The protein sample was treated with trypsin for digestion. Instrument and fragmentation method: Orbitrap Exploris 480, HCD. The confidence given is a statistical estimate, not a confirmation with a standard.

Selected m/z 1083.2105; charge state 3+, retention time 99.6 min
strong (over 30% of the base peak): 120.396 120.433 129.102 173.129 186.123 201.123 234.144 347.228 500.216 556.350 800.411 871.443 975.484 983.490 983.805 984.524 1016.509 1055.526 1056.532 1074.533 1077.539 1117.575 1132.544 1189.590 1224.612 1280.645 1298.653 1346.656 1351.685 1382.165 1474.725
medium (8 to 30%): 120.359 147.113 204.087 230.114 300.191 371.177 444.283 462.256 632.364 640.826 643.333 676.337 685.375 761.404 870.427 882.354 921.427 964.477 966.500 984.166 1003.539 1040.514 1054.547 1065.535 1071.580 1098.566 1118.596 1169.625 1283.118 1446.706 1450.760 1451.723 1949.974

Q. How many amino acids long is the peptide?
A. 30 residues long.

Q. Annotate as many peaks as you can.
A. 147.113 (y1), 234.144 (y2), 347.228 (y3), 462.256 (y4), 632.364 (y6), 761.404 (y7), 1003.539 (y9), 1117.575 (y10), 1280.645 (y11), 640.826 (y11++), 1351.685 (y12), 676.337 (y12++), 1450.760 (y13), 870.427 (y15++), 1949.974 (y17), 975.484 (y17++), 1132.544 (y20++), 1224.612 (y22++), 1346.656 (y24++), 1382.165 (y25++), 1474.725 (y27++), 1016.509 (y28+++), 201.123 (b2), 300.191 (b3), 556.350 (b6), 685.375 (b7), 800.411 (b8), 871.443 (b9), 984.524 (b10), 1098.566 (b11), 1169.625 (b12), 1298.653 (b13), 129.102 (y1-H2O), 173.129 (a2), 1077.539 (p-NH3+++), 186.123 (int(GK)), 371.177 (int(PLC(cam))), 500.216 (int(EPLC(cam)))

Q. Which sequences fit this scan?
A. SLVGKAEDAINAEPLC(cam)EVAYNNKEGIDLSK
Confidence: very high, 99%